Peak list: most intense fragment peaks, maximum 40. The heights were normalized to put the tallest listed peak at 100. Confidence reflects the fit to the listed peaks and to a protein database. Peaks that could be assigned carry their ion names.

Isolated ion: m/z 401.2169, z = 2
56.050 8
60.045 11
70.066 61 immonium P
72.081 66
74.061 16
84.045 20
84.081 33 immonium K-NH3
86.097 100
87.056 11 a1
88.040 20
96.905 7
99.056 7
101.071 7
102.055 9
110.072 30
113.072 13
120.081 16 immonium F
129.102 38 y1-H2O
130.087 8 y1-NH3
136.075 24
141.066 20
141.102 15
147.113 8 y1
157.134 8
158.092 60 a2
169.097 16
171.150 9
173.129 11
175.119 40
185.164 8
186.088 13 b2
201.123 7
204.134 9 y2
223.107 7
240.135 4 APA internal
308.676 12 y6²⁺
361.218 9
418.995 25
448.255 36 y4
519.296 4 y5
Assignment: NAPAPFGK (prob. 0.99)
Mass error: +1.4 ppm; Matched intensity: 38%; Bonds covered: 5 of 7; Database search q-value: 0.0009; Order taken from the database: N1-A2, P5-F6

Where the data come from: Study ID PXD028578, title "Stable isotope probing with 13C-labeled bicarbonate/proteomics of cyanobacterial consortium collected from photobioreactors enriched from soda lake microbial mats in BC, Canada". Taxon: Phormidium sp. OSCR. Stable isotope probing with 13C-bicarbonate combined with metaproteomics was used to follow carbon transfer from the cyanobacterium Candidatus Phormidium alkaliphilum to heterotrophic members of an alkaliphilic soda-lake consortium. Cultures from a stirred photobioreactor received 2% 13C bicarbonate under a 16:8 h light:dark cycle. Samples were taken initially and at the end of each day and night over two days. Recorded for this sample: material: cell pellet; treatment: 13C-bicarbonate (2% 13C); setting: stirred photobioreactor, 16:8 h light:dark. The protein sample was treated with trypsin for digestion. The instrument was Q Exactive, and the fragmentation method was HCD.